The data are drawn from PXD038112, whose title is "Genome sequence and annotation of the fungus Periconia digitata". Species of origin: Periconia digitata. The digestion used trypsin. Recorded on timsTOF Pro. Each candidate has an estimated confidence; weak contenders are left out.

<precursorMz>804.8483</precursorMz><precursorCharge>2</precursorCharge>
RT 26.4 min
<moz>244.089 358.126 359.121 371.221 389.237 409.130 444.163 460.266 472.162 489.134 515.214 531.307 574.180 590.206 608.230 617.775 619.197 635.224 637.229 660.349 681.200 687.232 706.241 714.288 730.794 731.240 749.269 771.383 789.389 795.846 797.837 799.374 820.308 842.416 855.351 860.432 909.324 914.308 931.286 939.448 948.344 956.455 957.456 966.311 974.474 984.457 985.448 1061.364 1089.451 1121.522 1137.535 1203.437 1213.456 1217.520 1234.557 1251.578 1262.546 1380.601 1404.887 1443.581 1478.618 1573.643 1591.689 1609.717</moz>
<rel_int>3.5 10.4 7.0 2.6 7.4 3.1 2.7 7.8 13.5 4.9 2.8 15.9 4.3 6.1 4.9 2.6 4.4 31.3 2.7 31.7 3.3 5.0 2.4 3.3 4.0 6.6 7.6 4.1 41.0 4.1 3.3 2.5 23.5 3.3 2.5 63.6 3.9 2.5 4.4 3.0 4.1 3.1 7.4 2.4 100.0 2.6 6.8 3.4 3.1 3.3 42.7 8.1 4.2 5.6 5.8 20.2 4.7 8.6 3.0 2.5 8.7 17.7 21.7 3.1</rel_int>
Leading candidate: [+42.0106]-ADENYNAEEAAELK, 0.99
PTMs: acetylation on the N-terminus; Molecular formula: C67H101N17O29; Calculated monoisotopic mass: 1607.6951 Da; Matched intensity: 73%; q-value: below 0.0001; Taxon: Periconia digitata
Marked peaks:
m/z 389.237: y3
m/z 460.266: y4
m/z 531.307: y5
m/z 660.349: y6
m/z 789.389: y7
m/z 860.432: y8
m/z 974.474: y9
m/z 1137.535: y10
m/z 1251.578: y11
m/z 1380.601: y12
m/z 358.126: b3
m/z 472.162: b4
m/z 635.224: b5
m/z 749.269: b6
m/z 820.308: b7
m/z 371.221: y3-18
m/z 771.383: y7-18
m/z 842.416: y8-18
m/z 956.455: y9-18
m/z 957.456: y9-17
m/z 1234.557: y11-17
m/z 617.775: y11-17^2+
m/z 1478.618: y13-17
m/z 1061.364: b9-17
m/z 1203.437: b11-17
m/z 795.846: p-18^2+
m/z 244.089: internal-EN